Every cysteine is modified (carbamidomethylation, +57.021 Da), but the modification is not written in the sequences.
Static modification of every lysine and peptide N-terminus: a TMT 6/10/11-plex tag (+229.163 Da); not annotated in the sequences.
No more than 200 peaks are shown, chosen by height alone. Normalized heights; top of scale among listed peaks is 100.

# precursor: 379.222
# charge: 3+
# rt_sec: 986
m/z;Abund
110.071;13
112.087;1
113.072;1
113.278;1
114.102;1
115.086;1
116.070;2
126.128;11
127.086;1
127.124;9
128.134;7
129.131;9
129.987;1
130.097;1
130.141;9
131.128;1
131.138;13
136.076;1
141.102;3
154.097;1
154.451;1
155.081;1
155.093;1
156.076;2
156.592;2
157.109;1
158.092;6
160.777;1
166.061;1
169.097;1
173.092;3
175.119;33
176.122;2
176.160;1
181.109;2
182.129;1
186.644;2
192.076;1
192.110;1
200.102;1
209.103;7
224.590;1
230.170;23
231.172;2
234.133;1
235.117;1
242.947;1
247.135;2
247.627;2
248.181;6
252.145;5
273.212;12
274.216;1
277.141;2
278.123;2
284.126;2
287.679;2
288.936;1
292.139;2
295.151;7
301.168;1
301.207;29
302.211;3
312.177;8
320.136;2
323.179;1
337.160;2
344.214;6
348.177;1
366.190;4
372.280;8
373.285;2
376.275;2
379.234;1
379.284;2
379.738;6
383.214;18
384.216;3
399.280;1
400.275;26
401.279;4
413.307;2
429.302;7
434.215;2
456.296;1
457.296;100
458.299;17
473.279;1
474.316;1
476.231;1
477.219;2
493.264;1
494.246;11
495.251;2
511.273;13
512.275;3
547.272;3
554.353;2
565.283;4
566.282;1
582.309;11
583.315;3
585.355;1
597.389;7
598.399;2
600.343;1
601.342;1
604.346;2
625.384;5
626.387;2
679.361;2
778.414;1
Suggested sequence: AVGPAQAHR, probability 99%
Modifications: only the fixed ones
Molecular formula: C46[13C]4H83N16[15N]O13
Theoretical neutral mass: 1134.6461 Da
Matched intensity: 82%
Bonds covered: 8 of 8
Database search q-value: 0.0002
Neutral mass: 1134.644 Da
Ions assigned:
175.12: y1
312.18: y2
156.59: y2++
383.21: y3
192.11: y3++
511.27: y4
582.31: y5
679.36: y6
301.21: b1
400.28: b2
457.30: b3
554.35: b4
625.38: b5
157.11: y1-H2O
158.09: y1-NH3
295.15: y2-NH3
366.19: y3-NH3
493.26: y4-H2O
494.25: y4-NH3
247.63: y4-NH3++
565.28: y5-NH3
273.21: a1
372.28: a2
429.30: a3
597.39: a5
127.09: internal GP-CO
141.10: internal PA-CO
155.08: internal GP
169.10: internal PA
181.11: internal AH-CO
200.10: internal AQ
209.10: internal AH
337.16: internal QAH
110.07: immonium H
112.09: immonium R-NH3
230.17: intact tag
126.13: reporter ion
127.12: reporter ion
128.13: reporter ion
129.13: reporter ion
130.14: reporter ion
131.14: reporter ion
176.12: y1 isotope
231.17: intact tag isotope
274.22: a1 isotope
302.21: b1 isotope
373.29: a2 isotope
384.22: y3 isotope
401.28: b2 isotope
458.30: b3 isotope
495.25: y4-NH3 isotope
512.28: y4 isotope
566.28: y5-NH3 isotope
583.32: y5 isotope
626.39: b5 isotope

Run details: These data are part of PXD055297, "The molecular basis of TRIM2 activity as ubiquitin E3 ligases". Organisms in this study: Homo sapiens and Mus musculus. Recorded for this sample: method: TMT isobaric labelling, high pH reversed-phase fractionation, nanoLC-MS/MS DDA; fraction: fraction 7. Digestion was done with trypsin. Fragmentation | HCD.